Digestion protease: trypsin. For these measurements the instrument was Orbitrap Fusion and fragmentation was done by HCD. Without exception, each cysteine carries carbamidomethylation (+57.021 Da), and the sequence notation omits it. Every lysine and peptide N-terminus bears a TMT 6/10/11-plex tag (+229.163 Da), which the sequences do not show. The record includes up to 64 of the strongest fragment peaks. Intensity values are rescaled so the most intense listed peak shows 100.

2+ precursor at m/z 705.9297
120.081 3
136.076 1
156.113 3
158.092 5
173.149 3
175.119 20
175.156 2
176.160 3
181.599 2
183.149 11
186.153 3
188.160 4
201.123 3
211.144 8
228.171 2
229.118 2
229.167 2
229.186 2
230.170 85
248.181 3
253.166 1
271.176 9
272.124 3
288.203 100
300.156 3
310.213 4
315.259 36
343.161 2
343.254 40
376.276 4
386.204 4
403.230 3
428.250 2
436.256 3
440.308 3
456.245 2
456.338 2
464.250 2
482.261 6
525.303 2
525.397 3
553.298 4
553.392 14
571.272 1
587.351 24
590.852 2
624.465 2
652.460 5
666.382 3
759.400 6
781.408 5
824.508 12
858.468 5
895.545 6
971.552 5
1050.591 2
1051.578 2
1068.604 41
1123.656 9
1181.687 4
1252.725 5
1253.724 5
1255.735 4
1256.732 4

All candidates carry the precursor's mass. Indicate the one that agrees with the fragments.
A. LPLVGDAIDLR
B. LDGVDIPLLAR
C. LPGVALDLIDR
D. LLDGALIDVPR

The answer is A.

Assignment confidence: very strong, 99%
Explained peaks:
* 158.092 = y(1)-NH3
* 175.119 = y(1)
* 183.149 = PL-CO internal
* 201.123 = ID-CO internal
* 211.144 = PL internal
* 229.118 = ID internal
* 230.170 = cleaved tag
* 271.176 = y(2)-NH3
* 272.124 = VGD internal
* 288.203 = y(2)
* 300.156 = DAI internal
* 310.213 = PLV internal
* 315.259 = a(1)
* 343.161 = VGDA internal
* 343.254 = b(1)
* 386.204 = y(3)-NH3
* 403.230 = y(3)
* 440.308 = b(2)
* 482.261 = PLVGD internal
* 525.397 = a(3)
* 553.298 = PLVGDA internal
* 553.392 = b(3)
* 587.351 = y(5)
* 624.465 = a(4)
* 652.460 = b(4)
* 759.400 = y(7)
* 824.508 = b(6)
* 858.468 = y(8)
* 895.545 = b(7)
* 971.552 = y(9)
* 1050.591 = y(10)-H2O
* 1051.578 = y(10)-NH3
* 1068.604 = y(10)
* 1123.656 = b(9)